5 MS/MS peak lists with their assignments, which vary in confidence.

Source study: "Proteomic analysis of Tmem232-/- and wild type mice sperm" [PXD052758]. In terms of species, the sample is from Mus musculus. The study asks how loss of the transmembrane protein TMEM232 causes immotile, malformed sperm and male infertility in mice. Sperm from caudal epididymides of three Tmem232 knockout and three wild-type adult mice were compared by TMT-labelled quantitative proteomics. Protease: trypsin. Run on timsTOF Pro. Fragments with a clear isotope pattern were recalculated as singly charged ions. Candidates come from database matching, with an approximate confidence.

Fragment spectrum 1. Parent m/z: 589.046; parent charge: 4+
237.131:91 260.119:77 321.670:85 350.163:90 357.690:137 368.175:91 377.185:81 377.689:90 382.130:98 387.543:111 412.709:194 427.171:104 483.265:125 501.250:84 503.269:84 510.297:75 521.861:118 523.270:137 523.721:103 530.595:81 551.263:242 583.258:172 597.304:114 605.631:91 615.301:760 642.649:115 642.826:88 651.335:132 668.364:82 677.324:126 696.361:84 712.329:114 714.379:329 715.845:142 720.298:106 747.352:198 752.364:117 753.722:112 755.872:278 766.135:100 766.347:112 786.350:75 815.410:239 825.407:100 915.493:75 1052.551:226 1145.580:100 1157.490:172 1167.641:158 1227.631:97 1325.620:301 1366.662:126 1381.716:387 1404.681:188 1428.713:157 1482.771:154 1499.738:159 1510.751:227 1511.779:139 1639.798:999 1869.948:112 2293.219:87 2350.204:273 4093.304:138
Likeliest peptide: unknown

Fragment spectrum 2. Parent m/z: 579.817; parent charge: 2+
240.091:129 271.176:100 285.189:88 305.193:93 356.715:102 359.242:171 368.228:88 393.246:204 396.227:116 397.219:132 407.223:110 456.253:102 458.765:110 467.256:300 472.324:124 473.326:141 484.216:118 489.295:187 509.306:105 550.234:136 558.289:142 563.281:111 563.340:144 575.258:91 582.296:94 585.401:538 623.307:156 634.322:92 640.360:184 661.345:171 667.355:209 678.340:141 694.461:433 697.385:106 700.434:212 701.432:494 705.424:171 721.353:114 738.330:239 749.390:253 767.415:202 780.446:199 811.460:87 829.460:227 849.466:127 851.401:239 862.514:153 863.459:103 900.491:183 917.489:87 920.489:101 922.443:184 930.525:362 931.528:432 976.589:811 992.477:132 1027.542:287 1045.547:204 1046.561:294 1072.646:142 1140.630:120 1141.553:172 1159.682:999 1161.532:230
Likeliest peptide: LDTEDLIIAR
Probability: 95%
Modifications: none | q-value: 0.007 | Order taken from the database: T3-E4, I8-R10
What each peak is: 359.242 y3; 472.324 y4; 585.401 y5; 700.434 y6; 930.525 y8; 1045.547 y9; 811.460 y7-H2O; 1027.542 y9-H2O

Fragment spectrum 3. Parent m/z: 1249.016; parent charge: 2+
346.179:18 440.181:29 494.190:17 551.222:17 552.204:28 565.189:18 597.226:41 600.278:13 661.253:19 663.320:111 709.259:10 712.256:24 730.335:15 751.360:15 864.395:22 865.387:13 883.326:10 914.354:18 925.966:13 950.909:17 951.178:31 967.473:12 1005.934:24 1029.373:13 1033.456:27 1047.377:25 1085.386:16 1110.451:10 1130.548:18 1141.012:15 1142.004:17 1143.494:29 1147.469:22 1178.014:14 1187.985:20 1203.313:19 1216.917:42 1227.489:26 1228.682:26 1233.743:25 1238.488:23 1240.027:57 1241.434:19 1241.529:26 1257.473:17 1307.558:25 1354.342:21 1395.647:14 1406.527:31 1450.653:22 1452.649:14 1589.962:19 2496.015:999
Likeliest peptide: unidentified

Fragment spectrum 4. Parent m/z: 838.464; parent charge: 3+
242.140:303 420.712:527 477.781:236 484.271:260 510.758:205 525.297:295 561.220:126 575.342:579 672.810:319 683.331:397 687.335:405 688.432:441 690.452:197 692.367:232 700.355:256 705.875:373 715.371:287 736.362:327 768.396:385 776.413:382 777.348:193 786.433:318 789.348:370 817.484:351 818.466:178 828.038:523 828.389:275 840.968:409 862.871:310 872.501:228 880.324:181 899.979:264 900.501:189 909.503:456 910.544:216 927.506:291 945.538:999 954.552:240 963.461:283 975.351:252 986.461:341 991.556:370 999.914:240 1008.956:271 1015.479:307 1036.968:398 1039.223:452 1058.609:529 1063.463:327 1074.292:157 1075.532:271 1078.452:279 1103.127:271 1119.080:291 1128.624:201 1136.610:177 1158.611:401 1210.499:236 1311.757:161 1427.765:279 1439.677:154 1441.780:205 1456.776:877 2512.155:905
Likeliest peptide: LKEPC(cam)LKC(cam)VDLVIQELISTVR
Probability: 90%
Modifications: carbamidomethylation on C5 and carbamidomethylation on C8 | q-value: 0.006 | Order taken from the database: L1-K2, E3-V12, I17-R21
What each peak is: 575.342 y5; 688.432 y6; 817.484 y7; 945.538 y8; 1058.609 y9; 1136.610 y19++; 776.413 b13-NH3++

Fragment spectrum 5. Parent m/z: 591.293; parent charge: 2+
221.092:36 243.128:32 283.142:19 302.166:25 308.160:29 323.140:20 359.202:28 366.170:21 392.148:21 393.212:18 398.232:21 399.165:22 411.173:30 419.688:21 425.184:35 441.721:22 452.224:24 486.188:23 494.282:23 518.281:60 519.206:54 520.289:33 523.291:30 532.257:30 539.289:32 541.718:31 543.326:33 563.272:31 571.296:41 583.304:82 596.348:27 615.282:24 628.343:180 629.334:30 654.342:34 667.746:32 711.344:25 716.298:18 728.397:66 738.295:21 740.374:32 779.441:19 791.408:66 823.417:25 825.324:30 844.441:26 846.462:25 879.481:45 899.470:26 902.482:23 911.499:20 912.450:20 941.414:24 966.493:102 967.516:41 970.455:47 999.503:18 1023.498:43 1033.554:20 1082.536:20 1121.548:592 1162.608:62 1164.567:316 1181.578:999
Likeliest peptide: unknown